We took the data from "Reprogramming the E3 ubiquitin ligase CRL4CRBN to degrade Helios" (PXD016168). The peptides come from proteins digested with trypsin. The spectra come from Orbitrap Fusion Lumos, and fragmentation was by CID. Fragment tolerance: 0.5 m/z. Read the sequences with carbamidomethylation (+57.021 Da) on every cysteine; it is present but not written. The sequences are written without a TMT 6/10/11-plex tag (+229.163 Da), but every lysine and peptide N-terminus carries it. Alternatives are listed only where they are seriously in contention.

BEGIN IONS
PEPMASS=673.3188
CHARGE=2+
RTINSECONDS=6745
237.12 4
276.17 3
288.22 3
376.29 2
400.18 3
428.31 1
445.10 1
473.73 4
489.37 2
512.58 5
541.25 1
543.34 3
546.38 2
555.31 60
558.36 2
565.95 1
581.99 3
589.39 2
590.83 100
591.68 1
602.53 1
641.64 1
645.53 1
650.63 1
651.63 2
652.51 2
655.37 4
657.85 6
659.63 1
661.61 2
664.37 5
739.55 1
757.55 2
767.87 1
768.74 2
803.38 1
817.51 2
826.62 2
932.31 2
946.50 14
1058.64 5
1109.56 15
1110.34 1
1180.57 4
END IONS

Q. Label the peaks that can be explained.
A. 237.12 is y2 | 400.18 is y3 | 543.34 is b3 | 664.37 is precursor-18^2+ | 946.50 is b6 | 1109.56 is b7 | 1180.57 is b8

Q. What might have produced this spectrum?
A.
1. AIENCEYAF (high, 99%)

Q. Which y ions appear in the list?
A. y2 and y3.

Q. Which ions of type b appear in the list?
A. b3, b6, b7 and b8.

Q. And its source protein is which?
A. Mothers against decapentaplegic homolog 2 (SMAD2, Q15796), residues 145 to 153.